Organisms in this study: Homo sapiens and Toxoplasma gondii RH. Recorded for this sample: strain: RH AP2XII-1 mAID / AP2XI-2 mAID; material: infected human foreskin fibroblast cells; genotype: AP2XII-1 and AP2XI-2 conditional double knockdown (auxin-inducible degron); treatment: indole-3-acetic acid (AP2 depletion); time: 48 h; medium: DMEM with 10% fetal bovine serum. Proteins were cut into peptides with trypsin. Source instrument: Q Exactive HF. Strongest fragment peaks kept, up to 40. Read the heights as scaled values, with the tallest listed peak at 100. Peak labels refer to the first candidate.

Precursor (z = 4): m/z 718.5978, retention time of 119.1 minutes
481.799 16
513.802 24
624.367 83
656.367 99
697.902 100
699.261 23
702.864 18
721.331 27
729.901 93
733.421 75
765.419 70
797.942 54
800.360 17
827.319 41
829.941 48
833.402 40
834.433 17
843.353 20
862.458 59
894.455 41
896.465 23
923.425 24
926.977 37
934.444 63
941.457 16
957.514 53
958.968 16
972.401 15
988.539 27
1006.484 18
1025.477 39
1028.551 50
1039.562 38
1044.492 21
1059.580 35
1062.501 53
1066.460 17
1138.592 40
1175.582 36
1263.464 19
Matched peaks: 481.799 [y9-CH4SO++]; 513.802 [y9++]; 624.367 [y12-CH4SO++]; 656.367 [y12++]; 697.902 [y13-CH4SO++]; 699.261 [b6]; 729.901 [y13++]; 733.421 [y14-CH4SO++]; 765.419 [y14++]; 797.942 [y15-CH4SO++]; 827.319 [b7]; 829.941 [y15++]; 862.458 [y16-CH4SO++]; 894.455 [y16++]
Assignment: TDSEHEQKEEEAFGVELPLRPGM[+15.9949]AR
Conf.: 70%
Competing matches: TDSEHEQKEEEAFGVELPLRP[+15.9949]GMAR - 15%
The doubt is over which residue is modified.
Protein: threonine--tRNA ligase (BN1205_007520, B9Q2S1); Location: 675-699; Taxon: Toxoplasma gondii